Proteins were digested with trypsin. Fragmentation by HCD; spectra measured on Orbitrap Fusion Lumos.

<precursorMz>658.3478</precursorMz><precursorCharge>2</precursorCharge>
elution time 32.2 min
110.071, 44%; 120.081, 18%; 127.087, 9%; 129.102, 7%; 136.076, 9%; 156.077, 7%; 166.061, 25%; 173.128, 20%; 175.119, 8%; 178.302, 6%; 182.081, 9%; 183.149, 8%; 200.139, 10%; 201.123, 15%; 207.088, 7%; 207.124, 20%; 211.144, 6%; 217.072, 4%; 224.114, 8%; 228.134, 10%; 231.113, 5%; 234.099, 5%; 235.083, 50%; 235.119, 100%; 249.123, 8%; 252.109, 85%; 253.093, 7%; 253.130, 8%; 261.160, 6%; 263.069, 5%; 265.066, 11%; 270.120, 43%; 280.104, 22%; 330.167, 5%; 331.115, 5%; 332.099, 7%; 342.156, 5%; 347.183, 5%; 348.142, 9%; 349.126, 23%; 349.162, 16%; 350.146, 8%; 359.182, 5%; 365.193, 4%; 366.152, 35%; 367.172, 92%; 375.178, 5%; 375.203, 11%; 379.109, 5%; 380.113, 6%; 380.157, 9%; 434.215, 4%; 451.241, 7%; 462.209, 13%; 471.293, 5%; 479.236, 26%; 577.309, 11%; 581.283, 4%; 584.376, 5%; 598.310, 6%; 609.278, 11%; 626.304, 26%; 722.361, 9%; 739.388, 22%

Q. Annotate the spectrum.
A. 270.120 y2 +HN, 367.172 y3 +P, 577.309 y5 +PI, 252.109 b2 +NH, 366.152 b3 +N, 479.236 b4 +I, 626.304 b5 +F, 739.388 b6 +I, 253.093 y2-NH3, 349.162 y3-H2O, 350.146 y3-NH3, 234.099 b2-H2O, 235.083 b2-NH3, 348.142 b3-H2O, 349.126 b3-NH3, 462.209 b4-NH3, 609.278 b5-NH3, 722.361 b6-NH3, 224.114 a2, 451.241 a4, 598.310 a5, 183.149 internal IP-CO, 200.139 internal NI-CO, 207.124 internal PH-CO, 211.144 internal IP, 228.134 internal NI, 235.119 internal PH, 261.160 internal IF, 365.193 internal HNI, 375.203 internal NIF, 471.293 internal IFIP, 110.071 immonium H, 120.081 immonium F

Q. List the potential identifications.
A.
- NHNIFIPIPHN (99%)

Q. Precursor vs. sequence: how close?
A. -1.7 ppm, based on a calculated m/z of 658.3489.

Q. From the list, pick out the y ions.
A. y2, y3 and y5.

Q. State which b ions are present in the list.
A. b2, b3, b4, b5 and b6.

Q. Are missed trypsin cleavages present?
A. None were missed.